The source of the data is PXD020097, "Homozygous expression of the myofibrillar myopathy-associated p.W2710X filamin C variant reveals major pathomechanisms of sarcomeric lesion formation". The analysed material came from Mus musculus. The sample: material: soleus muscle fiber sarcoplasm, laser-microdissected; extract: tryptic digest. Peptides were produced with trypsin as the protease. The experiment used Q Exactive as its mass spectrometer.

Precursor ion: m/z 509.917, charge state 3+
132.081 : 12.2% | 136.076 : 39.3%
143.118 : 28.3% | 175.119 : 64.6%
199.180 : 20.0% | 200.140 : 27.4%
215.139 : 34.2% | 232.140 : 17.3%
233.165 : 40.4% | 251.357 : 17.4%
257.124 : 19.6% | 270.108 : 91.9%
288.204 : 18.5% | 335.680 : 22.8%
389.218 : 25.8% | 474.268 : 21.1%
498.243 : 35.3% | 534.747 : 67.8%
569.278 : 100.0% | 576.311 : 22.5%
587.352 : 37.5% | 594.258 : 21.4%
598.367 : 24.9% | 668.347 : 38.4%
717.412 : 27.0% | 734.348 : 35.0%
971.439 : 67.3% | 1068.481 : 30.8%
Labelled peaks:
- y1 +R, 175.12
- y2 +G, 232.14
- y4 +HE, 498.24
- y5 +A, 569.28
- y6 +V, 668.35
- y9 +GDM, 971.44
- y10 +P, 1068.48
- y10^2, 534.75
- b3 +FLQ, 389.22
- a2, 233.17
- int(PGD), 270.11
Best hit: FLQAPGDMVAHEGR
Reliability: near certain, 99%
PTMs: none
Chemical formula: C66H102N20O20S
Theoretical neutral mass: 1526.7300 Da
Cleavages seen: 8 of 13
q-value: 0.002
From protein: Myopalladin (Mypn, Q5DTJ9)
Location: 1070-1083
Neutral mass: 1526.729 Da